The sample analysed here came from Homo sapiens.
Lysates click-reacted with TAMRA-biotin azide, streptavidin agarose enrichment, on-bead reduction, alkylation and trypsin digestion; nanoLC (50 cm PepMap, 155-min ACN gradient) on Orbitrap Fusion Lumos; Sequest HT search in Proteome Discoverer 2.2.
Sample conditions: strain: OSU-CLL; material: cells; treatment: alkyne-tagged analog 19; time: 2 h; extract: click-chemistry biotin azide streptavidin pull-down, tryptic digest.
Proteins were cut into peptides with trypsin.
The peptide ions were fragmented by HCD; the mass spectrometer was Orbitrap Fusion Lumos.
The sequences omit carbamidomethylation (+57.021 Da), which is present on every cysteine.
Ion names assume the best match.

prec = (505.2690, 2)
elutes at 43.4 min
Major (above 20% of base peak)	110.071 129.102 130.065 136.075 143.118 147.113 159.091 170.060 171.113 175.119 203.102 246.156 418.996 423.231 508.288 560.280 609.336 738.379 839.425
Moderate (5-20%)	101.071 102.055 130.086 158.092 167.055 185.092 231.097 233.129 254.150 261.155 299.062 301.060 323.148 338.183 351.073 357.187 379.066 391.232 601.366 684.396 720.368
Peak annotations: y1 +R (175.12); y2 +Y (338.18); y4 +GL (508.29); y5 +T (609.34); y6 +E (738.38); y7 +T (839.43); b2 +GL (171.11); y1-NH3 (158.09); y6-H2O (720.37); b3-H2O (254.15); a2 (143.12); internal TE-CO (203.10); internal TE (231.10); immonium E (102.06); immonium Y (136.08)
Plausible peptides:
#1 GLTETGLYR (99%)
Modifications: none
Formula: C44H72N12O15
Intensity explained: 50%
Bond coverage: 6 of 8
Protein: Rac GTPase-activating protein 1 (RACGAP1, Q9H0H5)
Position in protein: 377-385
Taxon: Homo sapiens
Residues the ladder does not order: G1-L2, G6-L7